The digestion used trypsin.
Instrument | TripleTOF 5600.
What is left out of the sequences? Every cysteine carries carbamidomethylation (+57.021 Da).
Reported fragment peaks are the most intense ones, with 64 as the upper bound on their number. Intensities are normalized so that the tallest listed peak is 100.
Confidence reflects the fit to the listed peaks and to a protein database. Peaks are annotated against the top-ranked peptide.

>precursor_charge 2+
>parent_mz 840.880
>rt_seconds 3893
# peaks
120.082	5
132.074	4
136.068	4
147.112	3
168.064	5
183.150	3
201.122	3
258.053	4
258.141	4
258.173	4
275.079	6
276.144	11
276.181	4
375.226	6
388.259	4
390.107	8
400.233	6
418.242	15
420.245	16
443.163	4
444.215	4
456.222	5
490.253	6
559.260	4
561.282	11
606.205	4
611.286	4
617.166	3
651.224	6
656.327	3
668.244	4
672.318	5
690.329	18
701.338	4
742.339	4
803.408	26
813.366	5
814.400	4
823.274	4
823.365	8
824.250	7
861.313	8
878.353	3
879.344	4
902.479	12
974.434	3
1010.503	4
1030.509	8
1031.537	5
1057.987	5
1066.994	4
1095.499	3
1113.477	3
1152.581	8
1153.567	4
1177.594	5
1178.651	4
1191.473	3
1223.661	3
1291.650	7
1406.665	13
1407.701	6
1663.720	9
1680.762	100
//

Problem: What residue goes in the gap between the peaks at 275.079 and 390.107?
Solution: Between the peaks lies a gap of 115.028, matching aspartate (D), for which the residue mass is 115.027.

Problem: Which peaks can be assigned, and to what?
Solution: {"147.112": "y(1) +K", "375.226": "y(3) +VE", "490.253": "y(4) +D", "561.282": "y(5) +A", "690.329": "y(6) +E", "803.408": "y(7) +L", "902.479": "y(8) +V", "1177.594": "y(10) +FQ", "1291.650": "y(11) +N", "1406.665": "y(12) +D", "275.079": "b(2) +NC", "390.107": "b(3) +D", "651.224": "b(5) +NF", "878.353": "b(7) +QV", "258.141": "y(2)-H2O", "672.318": "y(6)-H2O", "258.053": "b(2)-NH3", "861.313": "b(7)-NH3", "120.082": "imm(F)"}

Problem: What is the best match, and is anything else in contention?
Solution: NCDNFQVLEADVEK - 0.99

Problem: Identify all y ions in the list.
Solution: y1, y3, y4, y5, y6, y7, y8, y10, y11 and y12.

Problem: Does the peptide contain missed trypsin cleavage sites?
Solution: None present.

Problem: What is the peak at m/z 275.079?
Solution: At m/z 275.079 the ion is b(2), which denotes the first 2 residues (NC), charge 1+.

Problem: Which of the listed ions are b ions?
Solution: b2, b3, b5 and b7.